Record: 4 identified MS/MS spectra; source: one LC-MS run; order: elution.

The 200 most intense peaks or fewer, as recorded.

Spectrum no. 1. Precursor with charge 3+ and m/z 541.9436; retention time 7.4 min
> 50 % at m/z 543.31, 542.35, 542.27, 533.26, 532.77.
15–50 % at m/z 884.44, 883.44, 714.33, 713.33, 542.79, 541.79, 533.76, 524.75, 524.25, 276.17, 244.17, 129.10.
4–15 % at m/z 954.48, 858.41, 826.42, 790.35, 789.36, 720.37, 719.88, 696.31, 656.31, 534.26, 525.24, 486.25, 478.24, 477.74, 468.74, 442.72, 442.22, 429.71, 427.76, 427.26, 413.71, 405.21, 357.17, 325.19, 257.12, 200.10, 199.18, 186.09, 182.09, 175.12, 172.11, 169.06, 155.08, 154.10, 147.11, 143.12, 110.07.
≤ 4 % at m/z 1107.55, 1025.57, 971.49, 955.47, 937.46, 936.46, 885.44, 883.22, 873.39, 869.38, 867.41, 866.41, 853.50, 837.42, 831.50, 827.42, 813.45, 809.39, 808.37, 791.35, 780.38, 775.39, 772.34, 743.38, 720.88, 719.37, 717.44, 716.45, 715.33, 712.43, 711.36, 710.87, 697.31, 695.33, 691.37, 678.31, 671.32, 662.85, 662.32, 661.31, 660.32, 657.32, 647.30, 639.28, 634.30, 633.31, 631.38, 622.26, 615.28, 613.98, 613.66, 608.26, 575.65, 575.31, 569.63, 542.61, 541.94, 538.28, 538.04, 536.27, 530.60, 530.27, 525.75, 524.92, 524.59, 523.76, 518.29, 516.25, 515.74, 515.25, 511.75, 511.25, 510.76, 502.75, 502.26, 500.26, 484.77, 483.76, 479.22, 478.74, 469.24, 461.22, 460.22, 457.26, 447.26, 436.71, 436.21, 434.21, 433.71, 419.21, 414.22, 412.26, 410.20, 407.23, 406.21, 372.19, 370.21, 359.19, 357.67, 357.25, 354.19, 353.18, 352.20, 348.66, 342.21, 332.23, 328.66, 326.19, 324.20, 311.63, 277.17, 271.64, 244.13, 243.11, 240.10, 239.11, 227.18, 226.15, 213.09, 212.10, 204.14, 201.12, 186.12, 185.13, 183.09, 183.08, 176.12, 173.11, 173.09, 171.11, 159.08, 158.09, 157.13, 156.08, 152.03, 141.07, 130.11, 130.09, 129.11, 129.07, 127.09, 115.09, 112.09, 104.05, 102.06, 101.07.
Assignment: GQGGNNAGHTVIAN[Deamidated]GKK
Assignment confidence: highly likely, 90%
What each peak is:
y(1)-H2O: 129.10
y(15)++: 719.88
y(1): 147.11
imm H: 110.07
y(15)++ 13C: 720.37
b(2)-NH3: 169.06
b(2): 186.09
imm Q: 101.07
y(1)-NH3: 130.09
y(15)-H2O++: 710.87
y(5): 518.29
y(3): 332.23
y(9)++: 484.77
y(6): 631.38
y(4): 447.26
a(2): 158.09
y(8): 831.50
y(10): 1025.57
precursor-NH3+++: 536.27
y(14)++: 691.37
y(15)++ 13C2: 720.88
b(3): 243.11
y(16)-NH3++: 775.39
y(1)-H2O 13C: 130.11
y(13)++: 662.85

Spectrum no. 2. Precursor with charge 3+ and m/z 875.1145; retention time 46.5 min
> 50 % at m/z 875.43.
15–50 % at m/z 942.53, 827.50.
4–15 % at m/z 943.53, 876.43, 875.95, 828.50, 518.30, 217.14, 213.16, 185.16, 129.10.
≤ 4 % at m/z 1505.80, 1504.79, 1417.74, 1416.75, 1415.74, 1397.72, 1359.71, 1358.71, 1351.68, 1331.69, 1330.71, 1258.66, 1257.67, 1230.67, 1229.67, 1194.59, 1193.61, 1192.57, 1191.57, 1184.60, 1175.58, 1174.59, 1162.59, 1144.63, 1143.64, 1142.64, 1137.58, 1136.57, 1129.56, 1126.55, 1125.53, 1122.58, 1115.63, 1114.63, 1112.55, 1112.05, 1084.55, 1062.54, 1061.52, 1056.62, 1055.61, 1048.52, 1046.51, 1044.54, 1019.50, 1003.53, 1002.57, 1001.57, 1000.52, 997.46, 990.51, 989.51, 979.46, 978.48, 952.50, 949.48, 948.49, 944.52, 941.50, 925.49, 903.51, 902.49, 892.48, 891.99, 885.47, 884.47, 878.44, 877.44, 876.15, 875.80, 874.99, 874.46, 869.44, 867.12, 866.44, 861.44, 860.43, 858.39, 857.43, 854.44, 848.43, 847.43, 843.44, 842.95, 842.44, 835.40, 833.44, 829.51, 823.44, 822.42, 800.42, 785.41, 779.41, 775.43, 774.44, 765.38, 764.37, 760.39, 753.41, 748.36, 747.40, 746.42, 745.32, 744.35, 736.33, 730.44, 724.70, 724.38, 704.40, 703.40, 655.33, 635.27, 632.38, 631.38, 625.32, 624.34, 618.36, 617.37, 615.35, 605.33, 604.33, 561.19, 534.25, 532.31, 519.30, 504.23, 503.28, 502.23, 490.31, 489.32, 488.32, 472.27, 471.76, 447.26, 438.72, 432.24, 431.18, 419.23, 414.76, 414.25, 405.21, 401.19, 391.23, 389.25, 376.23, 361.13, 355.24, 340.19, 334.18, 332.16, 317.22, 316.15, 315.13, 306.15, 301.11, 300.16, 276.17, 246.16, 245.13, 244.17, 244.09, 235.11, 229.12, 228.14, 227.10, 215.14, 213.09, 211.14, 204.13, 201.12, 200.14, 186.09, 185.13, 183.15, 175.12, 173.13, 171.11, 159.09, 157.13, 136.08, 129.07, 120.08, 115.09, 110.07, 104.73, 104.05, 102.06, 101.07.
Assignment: IVYAAIDM[Oxidation]ANEGTDSIDPLEVITR with an M+1 precursor
Assignment confidence: highly likely, 85%
What each peak is:
y(7): 827.50
y(8): 942.53
y(8) 13C: 943.53
y(7) 13C: 828.50
b(5): 518.30
a(2): 185.16
b(2): 213.16
y(7)++: 414.25
y(9): 1055.61
y(4): 488.32
y(10): 1142.64
y(5): 617.37
y(3): 389.25
y(11): 1257.67
imm Y: 136.08
b(3): 376.23
y(1): 175.12
b(6): 631.38
y(10) 13C: 1143.64
b(7): 746.42
b(4): 447.26
y(13): 1415.74
y(9) 13C: 1056.62
y(7)++ 13C: 414.76
imm M: 104.05
y(11) 13C: 1258.66
y(2): 276.17
internal VYAA: 405.21
b(5) 13C: 519.30
internal YAA: 306.15
imm E: 102.06
internal YAAI: 419.23
internal NE: 244.09
y(13) 13C: 1416.75
y(7) 13C2: 829.51
internal PL-CO: 183.15
a(5): 490.31
internal YA: 235.11
y(6): 730.44
y(12): 1358.71
internal SI: 201.12
internal SI-CO: 173.13
y(8)++: 471.76
internal AI-CO: 157.13
y(4) 13C: 489.32
y(13)-H2O: 1397.72
internal PLE: 340.19
internal NEG: 301.11
internal ID: 229.12
internal AI: 185.13
internal IT: 215.14
internal DP: 213.09
y(12) 13C: 1359.71
y(8)++ 13C: 472.27
internal VYA: 334.18
y(8)-NH3: 925.49
internal DSI: 316.15
y(10) 13C2: 1144.63
internal AN: 186.09
internal PL: 211.14
y(5) 13C: 618.36
internal ANE: 315.13
internal GTDS: 361.13
internal AID: 300.16

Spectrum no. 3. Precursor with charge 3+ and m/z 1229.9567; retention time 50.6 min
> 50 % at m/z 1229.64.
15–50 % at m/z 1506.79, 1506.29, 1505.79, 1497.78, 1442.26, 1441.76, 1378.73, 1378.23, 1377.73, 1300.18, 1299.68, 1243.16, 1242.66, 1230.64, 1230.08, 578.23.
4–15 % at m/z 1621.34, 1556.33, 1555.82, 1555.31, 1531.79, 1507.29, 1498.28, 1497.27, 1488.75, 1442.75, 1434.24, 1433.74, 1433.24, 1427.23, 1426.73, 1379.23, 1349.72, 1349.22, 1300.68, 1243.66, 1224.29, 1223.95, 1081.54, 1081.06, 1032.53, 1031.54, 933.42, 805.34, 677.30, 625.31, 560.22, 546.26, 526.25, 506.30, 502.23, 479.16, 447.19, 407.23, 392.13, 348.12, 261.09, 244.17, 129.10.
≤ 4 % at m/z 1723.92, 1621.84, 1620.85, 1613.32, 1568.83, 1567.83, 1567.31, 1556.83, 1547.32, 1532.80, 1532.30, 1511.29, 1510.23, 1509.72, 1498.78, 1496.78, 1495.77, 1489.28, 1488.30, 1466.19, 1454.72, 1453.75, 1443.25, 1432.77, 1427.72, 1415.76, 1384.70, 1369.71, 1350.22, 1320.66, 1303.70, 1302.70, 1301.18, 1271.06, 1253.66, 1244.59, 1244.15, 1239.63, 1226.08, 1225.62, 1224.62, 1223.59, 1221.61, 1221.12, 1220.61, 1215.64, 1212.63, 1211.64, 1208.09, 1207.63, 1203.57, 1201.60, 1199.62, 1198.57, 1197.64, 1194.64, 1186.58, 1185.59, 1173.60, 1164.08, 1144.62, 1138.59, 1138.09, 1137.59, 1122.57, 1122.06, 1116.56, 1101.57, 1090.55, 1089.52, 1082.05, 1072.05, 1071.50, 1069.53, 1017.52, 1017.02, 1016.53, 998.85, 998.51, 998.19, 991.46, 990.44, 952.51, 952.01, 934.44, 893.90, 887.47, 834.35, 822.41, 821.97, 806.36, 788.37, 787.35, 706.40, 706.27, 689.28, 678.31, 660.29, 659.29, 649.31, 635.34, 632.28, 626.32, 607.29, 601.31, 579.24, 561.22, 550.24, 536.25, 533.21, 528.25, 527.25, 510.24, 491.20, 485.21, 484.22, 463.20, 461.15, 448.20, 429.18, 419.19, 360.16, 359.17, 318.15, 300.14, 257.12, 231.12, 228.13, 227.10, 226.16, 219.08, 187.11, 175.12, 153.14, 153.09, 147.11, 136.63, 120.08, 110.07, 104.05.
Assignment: VSMEMVQQGVNPLIEEEMARLGTIPEVAEVYPK with an M+1 precursor
Assignment confidence: almost certain, 99%
What each peak is:
y(25)++ 13C: 1378.23
y(25)++: 1377.73
y(27)++ 13C: 1506.29
y(23)++ 13C: 1300.18
y(25)++ 13C2: 1378.73
y(22)++ 13C: 1243.16
y(26)++ 13C: 1442.26
y(23)++: 1299.68
y(27)-NH3++ 13C: 1497.78
b(5): 578.23
y(27)++ 13C2: 1506.79
y(22)++: 1242.66
y(27)++: 1505.79
y(26)++: 1441.76
y(27)-NH3++: 1497.27
y(23)++ 13C2: 1300.68
y(2): 244.17
y(26)++ 13C2: 1442.75
y(9): 1031.54
y(22)++ 13C2: 1243.66
y(3): 407.23
b(4): 447.19
y(26)-NH3++ 13C: 1433.74
y(24)++ 13C: 1349.72
y(19)++: 1081.06
b(6): 677.30
b(5)-H2O: 560.22
y(26)-NH3++: 1433.24
y(27)-NH3++ 13C2: 1498.28
y(28)++: 1555.31
y(28)++ 13C: 1555.82
internal SMEM: 479.16
y(28)++ 13C2: 1556.33
b(8): 933.42
y(24)++: 1349.22
internal SME: 348.12
y(25)++ 13C3: 1379.23
y(27)++ 13C3: 1507.29
y(26)-NH3++ 13C2: 1434.24
y(29)++ 13C: 1621.34
precursor-NH3+++ 13C: 1224.29
internal MEM: 392.13
internal ME: 261.09
precursor-NH3+++: 1223.95
y(1)-H2O: 129.10
y(4): 506.30
internal PEVAE: 526.25
b(3)-H2O: 300.14
y(23)++ 13C3: 1301.18
b(5) 13C: 579.24
y(28)++ 13C3: 1556.83
b(6)-H2O: 659.29
y(26)++ 13C3: 1443.25
b(4)-H2O: 429.18
y(20)++: 1137.59
a(5): 550.24
b(9): 990.44
y(27)-NH3++ 13C3: 1498.78
b(6) 13C: 678.31
y(20)++ 13C: 1138.09
internal VQ: 228.13
y(22)++ 13C3: 1244.15
precursor-NH3+++ 13C2: 1224.62
b(10): 1089.52
y(18)++: 1016.53
y(27)-H2O++: 1496.78
a(4): 419.19
y(24)++ 13C2: 1350.22
y(1): 147.11
y(12): 1302.70
y(29)++: 1620.85
internal EMV: 360.16
imm M: 104.05
y(29)++ 13C2: 1621.84
b(4) 13C: 448.20
y(2)-H2O: 226.16
b(6)-H2O 13C: 660.29
y(10): 1144.62
y(12) 13C: 1303.70
b(2): 187.11
y(26)-H2O++: 1432.77
y(17)++ 13C: 952.51
y(19)-H2O++: 1072.05
internal PE: 227.10
a(6): 649.31
internal MV: 231.12
b(3): 318.15
b(5)-H2O 13C: 561.22
y(5): 635.34
y(20)++ 13C2: 1138.59
b(7)-H2O: 787.35
y(16)++: 887.47
internal PEVAE 13C: 527.25
y(13): 1415.76
internal SM: 219.08
internal MEMV: 491.20
y(17)++: 952.01
b(10)-H2O: 1071.50
y(15)++: 821.97
internal QQ: 257.12

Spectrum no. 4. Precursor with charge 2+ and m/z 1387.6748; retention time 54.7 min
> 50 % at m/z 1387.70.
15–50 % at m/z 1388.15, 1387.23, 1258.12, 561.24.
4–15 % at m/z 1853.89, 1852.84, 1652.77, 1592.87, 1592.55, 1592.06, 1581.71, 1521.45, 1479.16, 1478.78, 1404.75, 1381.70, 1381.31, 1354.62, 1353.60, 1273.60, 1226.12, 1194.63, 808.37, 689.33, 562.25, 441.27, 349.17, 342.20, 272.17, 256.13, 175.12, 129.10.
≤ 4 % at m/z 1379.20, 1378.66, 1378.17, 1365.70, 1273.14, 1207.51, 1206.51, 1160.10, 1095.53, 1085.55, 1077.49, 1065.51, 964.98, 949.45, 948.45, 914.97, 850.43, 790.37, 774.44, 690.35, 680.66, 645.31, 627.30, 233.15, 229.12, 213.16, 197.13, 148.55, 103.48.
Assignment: LDTSLDYLSLADLFEEMQKPDCAR with an M+1 precursor
Assignment confidence: highly likely, 90%
What each peak is:
y(5): 561.24
b(7): 808.37
y(11): 1353.60
y(14): 1652.77
y(16): 1852.84
y(13): 1581.71
y(1): 175.12
y(6): 689.33
y(3): 349.17
y(5) 13C: 562.25
precursor-H2O++ 13C: 1378.66
b(6): 645.31
precursor-H2O++: 1378.17
y(10) 13C: 1207.51
b(7)-H2O: 790.37
y(9): 1077.49
y(8): 948.45
b(6)-H2O: 627.30
y(10): 1206.51
b(2): 229.12
y(8) 13C: 949.45

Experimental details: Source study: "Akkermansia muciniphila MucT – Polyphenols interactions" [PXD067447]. Organism: Akkermansia muciniphila ATCC BAA-835. Recorded for this sample: strain: MucT (ATCC BAA-835); material: cells; medium: basal medium; treatment: vehicle control; time: 21 h. The peptides come from proteins digested with trypsin. Fragmentation: HCD; instrument: Orbitrap Exploris 480.